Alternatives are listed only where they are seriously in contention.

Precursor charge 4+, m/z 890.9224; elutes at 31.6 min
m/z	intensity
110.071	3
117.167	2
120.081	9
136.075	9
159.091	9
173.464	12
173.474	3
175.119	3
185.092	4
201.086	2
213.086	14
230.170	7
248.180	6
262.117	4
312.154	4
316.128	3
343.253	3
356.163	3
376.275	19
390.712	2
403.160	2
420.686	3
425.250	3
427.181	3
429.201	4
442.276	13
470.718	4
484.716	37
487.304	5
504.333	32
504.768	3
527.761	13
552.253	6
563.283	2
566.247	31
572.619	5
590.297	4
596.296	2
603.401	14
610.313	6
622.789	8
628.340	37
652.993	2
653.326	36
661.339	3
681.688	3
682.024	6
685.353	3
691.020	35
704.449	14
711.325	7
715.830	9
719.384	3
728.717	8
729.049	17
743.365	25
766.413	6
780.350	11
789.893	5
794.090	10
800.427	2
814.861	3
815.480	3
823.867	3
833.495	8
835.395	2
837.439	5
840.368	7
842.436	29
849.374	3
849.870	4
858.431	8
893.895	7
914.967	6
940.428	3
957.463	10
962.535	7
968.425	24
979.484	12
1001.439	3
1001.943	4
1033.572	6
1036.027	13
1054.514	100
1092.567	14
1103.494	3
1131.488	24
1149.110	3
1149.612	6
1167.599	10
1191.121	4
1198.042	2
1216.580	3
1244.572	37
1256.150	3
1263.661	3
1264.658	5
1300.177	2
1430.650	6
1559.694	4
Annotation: 1054.514 -> y10; 484.716 -> b6²⁺; 1244.572 -> b8; 628.340 -> y6; 566.247 -> b7²⁺; 842.436 -> y8; 743.365 -> y7; 1131.488 -> b7; 968.425 -> b6; 213.086 -> internal PD; 527.761 -> y10²⁺; 442.276 -> y4; 780.350 -> b10²⁺; 957.463 -> y9; 1167.599 -> y11; 715.830 -> b9²⁺; 159.091 -> immonium W; 136.075 -> immonium Y; 120.081 -> immonium F; 622.789 -> b8²⁺; 840.368 -> b5; 711.325 -> b4; 230.170 -> tag ion; 893.895 -> b13-H2O²⁺; 1430.650 -> b9; 262.117 -> internal FN; 312.154 -> internal PDV; 470.718 -> y9-NH3²⁺; 1001.943 -> b16-H2O²⁺ iso1; 1559.694 -> b10; 185.092 -> internal PD-CO; 940.428 -> y9-NH3; 823.867 -> b11²⁺; 1263.661 -> y12-NH3; 175.119 -> y1; 425.250 -> y4-NH3; 316.128 -> internal WE; 110.071 -> immonium H; 420.686 -> b5²⁺; 1103.494 -> a7; 1216.580 -> a8; 1001.439 -> b16-H2O²⁺; 427.181 -> internal PDVN(+0.98); 356.163 -> b4²⁺; 814.861 -> b11-H2O²⁺; 403.160 -> internal WES; 596.296 -> b3
Candidates, best first:
1. (+229.16)-HNDDEQYIWESSAGGTFNIIPDVN(+0.98)GEPLGR 0.99
Modifications: a TMT 6/10/11-plex tag on the N-terminus and deamidation on N24; Chemical formula: C153[13C]4H231N40[15N]O54; Share of listed intensity explained: 59%; Source protein: Heat shock protein hsp90-like protein (CTHT_0068330, G0SH15); Protein positions: 141-170; Species: Chaetomium thermophilum; Observed mass: 3559.660 Da

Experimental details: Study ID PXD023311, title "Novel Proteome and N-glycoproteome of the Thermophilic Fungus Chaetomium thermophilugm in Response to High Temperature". The material is from Thermochaetoides thermophila. Sample details: strain: CGMCC 3.17990; material: mycelium; medium: CCM medium; time: 3 days growth; temperature: 30, 50 and 55 °C mixed in one TMT set; fraction: 6. Proteolysis: trypsin. Instrument used: Q Exactive Plus. Fragmentation used: HCD.